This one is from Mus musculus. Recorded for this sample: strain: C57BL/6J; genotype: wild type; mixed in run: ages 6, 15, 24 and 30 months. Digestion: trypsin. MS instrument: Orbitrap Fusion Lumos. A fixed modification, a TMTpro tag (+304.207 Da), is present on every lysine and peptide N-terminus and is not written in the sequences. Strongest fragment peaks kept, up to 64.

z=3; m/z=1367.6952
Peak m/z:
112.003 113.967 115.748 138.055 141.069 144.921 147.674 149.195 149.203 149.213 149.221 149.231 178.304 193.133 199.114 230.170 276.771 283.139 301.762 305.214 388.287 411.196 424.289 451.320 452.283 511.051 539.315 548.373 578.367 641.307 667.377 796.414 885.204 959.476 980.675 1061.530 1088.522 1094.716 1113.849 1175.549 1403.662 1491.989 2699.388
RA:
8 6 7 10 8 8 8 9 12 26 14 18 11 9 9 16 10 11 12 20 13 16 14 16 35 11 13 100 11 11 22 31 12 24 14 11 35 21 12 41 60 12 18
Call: FSQEYESIDPGQQFTWENSNSEVNKPK
Est. probability: 90%
Monoisotopic mass: 4100.0585 Da
Precursor error: +1.3 ppm
Share of listed intensity explained: 61%
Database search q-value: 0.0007
Protein: Receptor-type tyrosine-protein phosphatase F (Ptprf, A2A8L5)
Protein positions: 1343-1369
Peak identities:
| m/z | ion |
|---|---|
| 283.139 | int PGQ |
| 305.214 | cleaved tag |
| 411.196 | int PGQQ |
| 424.289 | a1 |
| 451.320 | y1 |
| 452.283 | b1 |
| 539.315 | b2 |
| 548.373 | y2 |
| 667.377 | b3 |
| 796.414 | b4 |
| 959.476 | b5 |
| 980.675 | y3 |
| 1088.522 | b6 |
| 1094.716 | y4 |
| 1175.549 | b7 |
| 1403.662 | b9 |